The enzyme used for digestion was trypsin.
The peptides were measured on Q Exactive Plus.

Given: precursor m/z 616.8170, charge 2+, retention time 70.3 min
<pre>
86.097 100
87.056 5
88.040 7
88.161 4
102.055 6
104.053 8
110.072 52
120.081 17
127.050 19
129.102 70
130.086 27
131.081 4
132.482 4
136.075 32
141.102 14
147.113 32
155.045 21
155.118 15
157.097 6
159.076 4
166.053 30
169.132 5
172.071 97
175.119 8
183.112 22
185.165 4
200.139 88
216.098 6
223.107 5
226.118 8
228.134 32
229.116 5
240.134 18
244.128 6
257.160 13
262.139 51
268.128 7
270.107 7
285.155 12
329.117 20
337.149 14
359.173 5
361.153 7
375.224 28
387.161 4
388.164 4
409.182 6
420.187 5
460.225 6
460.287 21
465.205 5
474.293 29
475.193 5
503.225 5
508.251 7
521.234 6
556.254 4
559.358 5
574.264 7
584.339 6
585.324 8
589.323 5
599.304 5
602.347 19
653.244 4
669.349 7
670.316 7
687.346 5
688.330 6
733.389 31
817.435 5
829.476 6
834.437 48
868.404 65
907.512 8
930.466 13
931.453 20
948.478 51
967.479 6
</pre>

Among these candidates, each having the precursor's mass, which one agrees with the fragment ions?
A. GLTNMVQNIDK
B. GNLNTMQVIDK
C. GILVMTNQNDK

Which one? B, GNLNTMQVIDK. Per candidate, the matched b and y ions number 3 for A, 10 for B and 2 for C.

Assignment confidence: 0.99
Fragment annotation:
  147.113 y1+
  262.139 y2+
  375.224 y3+
  474.293 y4+
  602.347 y5+
  733.389 y6+
  834.437 y7+
  948.478 y8+
  172.071 b2+
  285.155 b3+
  129.102 y1-H2O+
  130.086 y1-NH3+
  244.128 y2-H2O+
  584.339 y5-H2O+
  585.324 y5-NH3+
  930.466 y8-H2O+
  931.453 y8-NH3+
  155.045 b2-NH3+
  268.128 b3-NH3+
  257.160 a3+
  200.139 internal NL-CO
  216.098 internal NT
  228.134 internal NL
  229.116 internal ID
  359.173 internal MQV
  361.153 internal TMQ
  475.193 internal NTMQ
  86.097 L/I immonium
  87.056 N immonium
  88.040 D immonium
  104.053 M immonium